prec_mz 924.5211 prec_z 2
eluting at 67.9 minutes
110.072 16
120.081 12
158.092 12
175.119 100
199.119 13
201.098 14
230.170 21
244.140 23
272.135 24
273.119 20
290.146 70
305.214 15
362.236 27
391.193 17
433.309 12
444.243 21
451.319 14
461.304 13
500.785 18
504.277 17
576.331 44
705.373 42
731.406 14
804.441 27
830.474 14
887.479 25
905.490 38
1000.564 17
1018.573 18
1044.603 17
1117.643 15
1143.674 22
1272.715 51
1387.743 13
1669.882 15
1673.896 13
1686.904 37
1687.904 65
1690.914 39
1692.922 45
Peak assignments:
y1: 175.119
y2: 290.146
y3: 391.193
y4: 504.277
y6: 731.406
y7: 830.474
y9: 1044.603
y10: 1143.674
y11: 1272.715
y12: 1387.743
b1: 362.236
b2: 461.304
b3: 576.331
b4: 705.373
b5: 804.441
b6: 905.490
b7: 1018.573
b8: 1117.643
y1-NH3: 158.092
y2-H2O: 272.135
y2-NH3: 273.119
b6-H2O: 887.479
b7-H2O: 1000.564
a2: 433.309
intact tag: 305.214
Peptide matches:
* [+304.2071]-GVDEVTIVNILTN[+0.9840]R, 99%
PTMs: a TMTpro tag on the N-terminus and deamidation on N13
Chemical formula: C74[13C]7H139N19[15N]2O27
Calculated mass: 1847.0325 Da
Mass error: -2.6 ppm
Backbone bonds with an ion: 12 of 13
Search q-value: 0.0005
From protein: Annexin A2 (ANXA2, P07355)
Location: 50-63
Measured neutral mass: 1847.028 Da
Order not fixed by the main ion series: N9-I10

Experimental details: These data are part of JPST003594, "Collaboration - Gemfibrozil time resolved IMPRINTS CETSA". The sample derives from Homo sapiens. Conditions of this sample: strain: PC3; fraction: 8. Peptides were generated by digestion with trypsin. The instrument was Q Exactive, and the fragmentation method was HCD.